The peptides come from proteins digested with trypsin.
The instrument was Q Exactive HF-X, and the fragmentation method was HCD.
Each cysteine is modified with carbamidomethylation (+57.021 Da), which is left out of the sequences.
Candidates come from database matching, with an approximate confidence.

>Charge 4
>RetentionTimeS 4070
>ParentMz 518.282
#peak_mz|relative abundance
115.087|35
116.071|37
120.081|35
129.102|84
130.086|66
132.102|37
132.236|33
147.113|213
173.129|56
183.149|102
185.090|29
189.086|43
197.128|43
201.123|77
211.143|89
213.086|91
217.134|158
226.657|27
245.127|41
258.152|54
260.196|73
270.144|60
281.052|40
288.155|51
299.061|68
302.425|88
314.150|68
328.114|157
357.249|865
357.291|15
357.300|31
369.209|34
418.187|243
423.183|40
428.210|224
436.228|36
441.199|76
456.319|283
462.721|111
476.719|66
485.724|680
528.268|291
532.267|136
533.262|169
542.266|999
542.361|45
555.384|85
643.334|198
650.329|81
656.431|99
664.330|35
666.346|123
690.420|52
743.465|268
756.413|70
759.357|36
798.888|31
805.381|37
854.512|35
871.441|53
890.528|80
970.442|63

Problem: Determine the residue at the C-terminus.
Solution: Lysine [K].

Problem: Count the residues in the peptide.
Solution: Its length is 18 residues.

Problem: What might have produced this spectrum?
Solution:
  RTCPKPDDLPFSTVVPLK (near certain, 99%)

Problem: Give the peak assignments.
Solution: {"y1": 147.113, "y2": 260.196, "y3": 357.249, "y4": 456.319, "y5": 555.384, "y6": 656.431, "y7": 743.465, "y8": 890.528, "b2": 258.152, "b3": 418.187, "b5": 643.334, "b7^2": 428.210, "b8": 970.442, "b8^2": 485.724, "b9^2": 542.266, "b11^2": 664.330, "y1-18": 129.102, "y1-17": 130.086, "b8-18^2": 476.719, "b9-18^2": 533.262, "b14-18^2": 798.888, "int. TV-28": 173.129, "int. LP-28": 183.149, "int. PD-28": 185.090, "int. ST": 189.086, "int. VP": 197.128, "int. TV": 201.123, "int. LP": 211.143, "int. PD": 213.086, "int. PF-28": 217.134, "int. PF": 245.127, "int. STV-18": 270.144, "int. STV": 288.155, "int. PDD": 328.114, "int. PDDL": 441.199, "int. PKPDDL": 666.346, "Imm-F": 120.081}

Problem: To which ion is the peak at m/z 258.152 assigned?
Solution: Peak at m/z 258.152, assigned b2: the first 2 residues (RT), charge 1+.